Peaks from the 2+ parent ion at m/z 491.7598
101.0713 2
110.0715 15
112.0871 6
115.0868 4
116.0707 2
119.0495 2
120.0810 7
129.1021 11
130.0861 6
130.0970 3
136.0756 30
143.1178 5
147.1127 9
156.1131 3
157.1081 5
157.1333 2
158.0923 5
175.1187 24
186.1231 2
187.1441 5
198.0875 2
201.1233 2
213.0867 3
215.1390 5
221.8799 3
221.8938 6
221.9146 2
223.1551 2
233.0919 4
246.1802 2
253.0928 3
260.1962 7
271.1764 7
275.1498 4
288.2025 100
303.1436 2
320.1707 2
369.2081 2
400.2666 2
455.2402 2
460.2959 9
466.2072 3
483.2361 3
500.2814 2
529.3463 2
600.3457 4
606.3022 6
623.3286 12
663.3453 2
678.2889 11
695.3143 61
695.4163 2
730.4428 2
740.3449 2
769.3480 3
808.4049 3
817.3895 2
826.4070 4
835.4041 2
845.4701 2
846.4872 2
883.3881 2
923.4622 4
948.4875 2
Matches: {"RYYPDLR": 0.98}
Modified residues: none
Calculated mass: 981.5032 Da
Precursor mass error: +1.9 ppm
Order not shown by the fragments: P4-D5
Peak identities:
101.0713 2 ?
110.0715 15 ?
112.0871 6 R-NH3 immonium
115.0868 4 ?
116.0707 2 ?
119.0495 2 ?
120.0810 7 ?
129.1021 11 ?
130.0861 6 ?
130.0970 3 ?
136.0756 30 Y immonium
143.1178 5 ?
147.1127 9 ?
156.1131 3 ?
157.1081 5 y1-H2O
157.1333 2 ?
158.0923 5 y1-NH3
175.1187 24 y1
186.1231 2 ?
187.1441 5 ?
198.0875 2 ?
201.1233 2 ?
213.0867 3 int PD
215.1390 5 ?
221.8799 3 ?
221.8938 6 ?
221.9146 2 ?
223.1551 2 ?
233.0919 4 ?
246.1802 2 ?
253.0928 3 ?
260.1962 7 ?
271.1764 7 y2-NH3
275.1498 4 ?
288.2025 100 y2
303.1436 2 b2-NH3
320.1707 2 b2
369.2081 2 ?
400.2666 2 ?
455.2402 2 a3
460.2959 9 ?
466.2072 3 b3-NH3
483.2361 3 b3
500.2814 2 y4
529.3463 2 ?
600.3457 4 ?
606.3022 6 ?
623.3286 12 ?
663.3453 2 y5
678.2889 11 b5-NH3
695.3143 61 b5
695.4163 2 ?
730.4428 2 ?
740.3449 2 ?
769.3480 3 ?
808.4049 3 b6
817.3895 2 ?
826.4070 4 y6
835.4041 2 ?
845.4701 2 ?
846.4872 2 ?
883.3881 2 ?
923.4622 4 ?
948.4875 2 ?

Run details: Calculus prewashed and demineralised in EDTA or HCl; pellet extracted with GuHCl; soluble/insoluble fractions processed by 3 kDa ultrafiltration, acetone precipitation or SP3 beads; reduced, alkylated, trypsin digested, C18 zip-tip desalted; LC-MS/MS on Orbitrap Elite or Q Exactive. Digestion: trypsin.